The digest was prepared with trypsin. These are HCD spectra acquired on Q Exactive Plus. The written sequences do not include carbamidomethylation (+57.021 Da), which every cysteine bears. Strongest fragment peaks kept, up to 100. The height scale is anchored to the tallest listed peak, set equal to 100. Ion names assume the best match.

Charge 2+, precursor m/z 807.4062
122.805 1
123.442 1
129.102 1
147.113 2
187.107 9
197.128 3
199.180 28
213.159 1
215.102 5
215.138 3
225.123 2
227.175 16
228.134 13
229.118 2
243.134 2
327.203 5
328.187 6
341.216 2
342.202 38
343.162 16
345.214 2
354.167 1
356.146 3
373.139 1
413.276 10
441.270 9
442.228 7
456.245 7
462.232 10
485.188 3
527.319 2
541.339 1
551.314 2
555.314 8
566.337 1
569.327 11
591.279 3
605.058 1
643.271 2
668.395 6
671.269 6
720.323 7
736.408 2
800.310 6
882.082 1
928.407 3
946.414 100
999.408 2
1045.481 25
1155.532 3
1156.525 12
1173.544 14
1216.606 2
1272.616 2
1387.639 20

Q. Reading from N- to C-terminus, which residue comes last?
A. K, that is, lysine.

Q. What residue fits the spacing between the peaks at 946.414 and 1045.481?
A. The spacing of 99.067 matches valine (V), whose residue mass is 99.068.

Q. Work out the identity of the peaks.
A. 147.11 is y(1), 462.23 is y(3), 591.28 is y(4), 720.32 is y(5), 946.41 is y(7), 1045.48 is y(8), 1173.54 is y(9), 1272.62 is y(10), 1387.64 is y(11), 227.18 is b(2), 342.20 is b(3), 441.27 is b(4), 569.33 is b(5), 668.40 is b(6), 129.10 is y(1)-H2O, 928.41 is y(7)-H2O, 1155.53 is y(9)-H2O, 1156.53 is y(9)-NH3, 551.31 is b(5)-H2O, 199.18 is a(2), 413.28 is a(4), 187.11 is int. DV-CO, 197.13 is int. VP, 215.10 is int. DV, 228.13 is int. VQ, 229.12 is int. LD, 327.20 is int. VQV, 328.19 is int. LDV, 343.16 is int. DVQ, 356.15 is int. PEE, 442.23 is int. DVQV, 456.25 is int. LDVQ, 485.19 is int. PEEE, 671.27 is int. PEEEW, 800.31 is int. PEEEWE

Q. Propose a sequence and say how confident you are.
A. {"ILDVQVPEEEWEK": "99%"}

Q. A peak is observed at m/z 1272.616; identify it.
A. Ion y(10) is the peak at m/z 1272.616: the last 10 residues (VQVPEEEWEK), charge 1+.

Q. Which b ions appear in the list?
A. b2, b3, b4, b5 and b6.

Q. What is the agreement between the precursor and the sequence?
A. Since the calculated m/z is 807.4065, the error works out to -0.4 ppm.